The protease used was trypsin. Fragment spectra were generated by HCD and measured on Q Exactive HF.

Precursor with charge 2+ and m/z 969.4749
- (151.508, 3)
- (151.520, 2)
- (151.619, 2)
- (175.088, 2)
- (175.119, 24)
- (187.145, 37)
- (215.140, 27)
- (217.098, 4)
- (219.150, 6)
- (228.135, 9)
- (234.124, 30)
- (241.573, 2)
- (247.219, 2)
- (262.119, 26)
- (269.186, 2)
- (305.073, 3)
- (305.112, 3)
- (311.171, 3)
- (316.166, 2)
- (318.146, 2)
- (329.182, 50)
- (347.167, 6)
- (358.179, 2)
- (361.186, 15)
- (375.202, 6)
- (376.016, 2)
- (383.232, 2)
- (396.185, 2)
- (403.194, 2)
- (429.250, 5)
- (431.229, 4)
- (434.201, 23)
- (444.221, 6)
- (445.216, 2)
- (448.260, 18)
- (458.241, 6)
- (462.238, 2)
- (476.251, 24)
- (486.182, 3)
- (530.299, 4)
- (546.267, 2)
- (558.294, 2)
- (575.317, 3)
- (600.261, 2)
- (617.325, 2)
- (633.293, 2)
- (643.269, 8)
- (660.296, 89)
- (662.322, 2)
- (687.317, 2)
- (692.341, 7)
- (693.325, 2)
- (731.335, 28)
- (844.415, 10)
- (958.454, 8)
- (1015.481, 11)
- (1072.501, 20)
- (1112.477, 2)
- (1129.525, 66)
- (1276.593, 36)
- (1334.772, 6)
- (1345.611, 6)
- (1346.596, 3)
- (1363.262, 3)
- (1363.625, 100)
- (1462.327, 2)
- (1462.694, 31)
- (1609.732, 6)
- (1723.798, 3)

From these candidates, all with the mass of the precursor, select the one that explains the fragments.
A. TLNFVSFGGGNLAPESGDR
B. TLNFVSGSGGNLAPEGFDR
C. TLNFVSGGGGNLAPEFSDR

A fits best. Matched b and y ion counts: 18 for A, 10 for B and 10 for C.

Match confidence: 99%
Peak identities:
| m/z | ion |
|---|---|
| 175.12 | y_1 |
| 187.15 | a_2 |
| 215.14 | b_2 |
| 228.14 | internal LN |
| 234.12 | internal NF-CO |
| 262.12 | internal NF |
| 311.17 | b_3-H2O |
| 329.18 | b_3 |
| 347.17 | y_3 |
| 361.19 | internal NFV |
| 375.20 | internal LNF |
| 434.20 | y_4 |
| 458.24 | b_4-H2O |
| 476.25 | b_4 |
| 486.18 | internal PESGD |
| 558.29 | b_5-NH3 |
| 575.32 | b_5 |
| 643.27 | y_6-NH3 |
| 660.30 | y_6 |
| 731.34 | y_7 |
| 844.42 | y_8 |
| 958.45 | y_9 |
| 1015.48 | y_10 |
| 1072.50 | y_11 |
| 1129.53 | y_12 |
| 1276.59 | y_13 |
| 1345.61 | y_14-H2O |
| 1346.60 | y_14-NH3 |
| 1363.63 | y_14 |
| 1462.69 | y_15 |
| 1723.80 | y_17 |